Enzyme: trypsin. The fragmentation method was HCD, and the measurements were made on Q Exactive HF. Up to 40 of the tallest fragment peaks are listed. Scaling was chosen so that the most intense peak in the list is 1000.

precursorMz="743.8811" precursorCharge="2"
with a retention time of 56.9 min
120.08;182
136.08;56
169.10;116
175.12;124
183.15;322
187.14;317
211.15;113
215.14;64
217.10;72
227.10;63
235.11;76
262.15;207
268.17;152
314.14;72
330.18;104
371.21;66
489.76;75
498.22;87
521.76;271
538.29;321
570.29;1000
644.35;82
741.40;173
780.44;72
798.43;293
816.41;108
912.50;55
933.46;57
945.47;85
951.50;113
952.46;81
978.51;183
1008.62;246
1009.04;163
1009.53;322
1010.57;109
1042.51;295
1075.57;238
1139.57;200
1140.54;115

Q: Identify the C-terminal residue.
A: R (arginine).

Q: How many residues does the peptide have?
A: 12 amino acid residues.

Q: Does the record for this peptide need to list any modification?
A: Yes. To report: oxidation on M10.

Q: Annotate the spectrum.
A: 175.12 is y1 +R; 816.41 is y6; 945.47 is y7 +E; 1042.51 is y8 +P; 521.76 is y8++; 1139.57 is y9 +P; 570.29 is y9++; 235.11 is b2 +FS; 978.51 is y8-CH4SO; 489.76 is y8-CH4SO++; 1075.57 is y9-CH4SO; 538.29 is y9-CH4SO++; 217.10 is b2-H2O; 330.18 is b3-H2O; 120.08 is immonium F; 136.08 is immonium Y

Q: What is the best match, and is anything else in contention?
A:
#1 FSLPPEAFYM(+15.99)IR	0.99

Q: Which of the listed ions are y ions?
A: y1, y6, y7, y8 and y9.

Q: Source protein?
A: Inositol oxygenase (MIOX, Q9UGB7), residues 207 to 218.

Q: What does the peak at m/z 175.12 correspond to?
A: The ion observed at m/z 175.12 is y1. It represents the last residue (R), charge 1+.

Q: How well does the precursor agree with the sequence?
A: The mass error is +10.1 ppm, as the calculated m/z is 743.8736.